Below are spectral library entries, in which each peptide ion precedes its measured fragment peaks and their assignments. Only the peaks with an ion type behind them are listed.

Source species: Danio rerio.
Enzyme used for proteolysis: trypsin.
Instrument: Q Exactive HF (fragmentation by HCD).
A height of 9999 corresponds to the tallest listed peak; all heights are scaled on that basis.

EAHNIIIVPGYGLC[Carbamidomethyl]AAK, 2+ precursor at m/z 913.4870
338.15 : 2253 (b3) / 434.18 : 1227 (b4-H2O) / 452.19 : 3263 (b4) / 537.28 : 1100 (a5) / 545.28 : 1582 (y5-NH3) /
547.26 : 2212 (b5-H2O) / 565.28 : 4432 (b5) / 619.32 : 1038 (y6) / 624.34 : 1843 (b12-NH3 2+) / 660.34 : 1775 (b6-H2O) /
678.36 : 3520 (b6) / 791.44 : 2864 (b7) / 813.45 : 937 (y15 2+) / 813.94 : 1319 (y15 2+ 13C) / 890.51 : 2130 (b8) /
904.98 : 1326 (p-NH3 2+) / 936.46 : 9999 (y9) / 1035.53 : 4301 (y10) / 1148.61 : 4386 (y11) / 1261.69 : 5002 (y12) /
1374.79 : 1093 (y13)
P(correct): 0.99